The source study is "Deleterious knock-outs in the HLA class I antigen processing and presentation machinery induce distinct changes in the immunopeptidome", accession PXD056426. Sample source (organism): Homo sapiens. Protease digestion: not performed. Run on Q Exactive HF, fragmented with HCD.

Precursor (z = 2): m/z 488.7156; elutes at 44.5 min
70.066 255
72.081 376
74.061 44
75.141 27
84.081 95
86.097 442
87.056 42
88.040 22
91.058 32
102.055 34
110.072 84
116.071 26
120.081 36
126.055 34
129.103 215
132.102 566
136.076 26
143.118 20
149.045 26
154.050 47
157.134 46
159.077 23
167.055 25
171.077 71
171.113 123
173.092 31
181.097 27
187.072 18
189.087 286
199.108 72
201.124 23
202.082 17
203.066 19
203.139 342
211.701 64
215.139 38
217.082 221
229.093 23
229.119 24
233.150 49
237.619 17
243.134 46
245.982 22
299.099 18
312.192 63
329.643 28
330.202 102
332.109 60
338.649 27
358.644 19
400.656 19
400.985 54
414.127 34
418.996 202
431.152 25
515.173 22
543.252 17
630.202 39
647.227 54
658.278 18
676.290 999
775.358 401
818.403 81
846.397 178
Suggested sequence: SEDSNNPTL
Posterior probability: 0.99
Bonds covered: 5 of 8 | Precursor neutral mass: 975.417 Da | Order taken from the database: S1-E2, S4-N6
Peak annotations:
70.066 255 immonium P
72.081 376 unknown
74.061 44 immonium T
75.141 27 unknown
84.081 95 unknown
86.097 442 immonium L/I
87.056 42 immonium N
88.040 22 immonium D
91.058 32 unknown
102.055 34 immonium E
110.072 84 unknown
116.071 26 unknown
120.081 36 unknown
126.055 34 unknown
129.103 215 unknown
132.102 566 y1
136.076 26 unknown
143.118 20 unknown
149.045 26 unknown
154.050 47 unknown
157.134 46 unknown
159.077 23 unknown
167.055 25 unknown
171.077 71 unknown
171.113 123 unknown
173.092 31 unknown
181.097 27 unknown
187.072 18 unknown
189.087 286 a2
199.108 72 unknown
201.124 23 unknown
202.082 17 unknown
203.066 19 unknown
203.139 342 unknown
211.701 64 unknown
215.139 38 y2-H2O
217.082 221 b2
229.093 23 unknown
229.119 24 unknown
233.150 49 y2
237.619 17 unknown
243.134 46 unknown
245.982 22 unknown
299.099 18 unknown
312.192 63 y3-H2O
329.643 28 unknown
330.202 102 y3
332.109 60 b3
338.649 27 unknown
358.644 19 unknown
400.656 19 unknown
400.985 54 unknown
414.127 34 unknown
418.996 202 unknown
431.152 25 internal DSNN
515.173 22 b5-H2O
543.252 17 unknown
630.202 39 b6-NH3
647.227 54 b6
658.278 18 unknown
676.290 999 unknown
775.358 401 unknown
818.403 81 unknown
846.397 178 unknown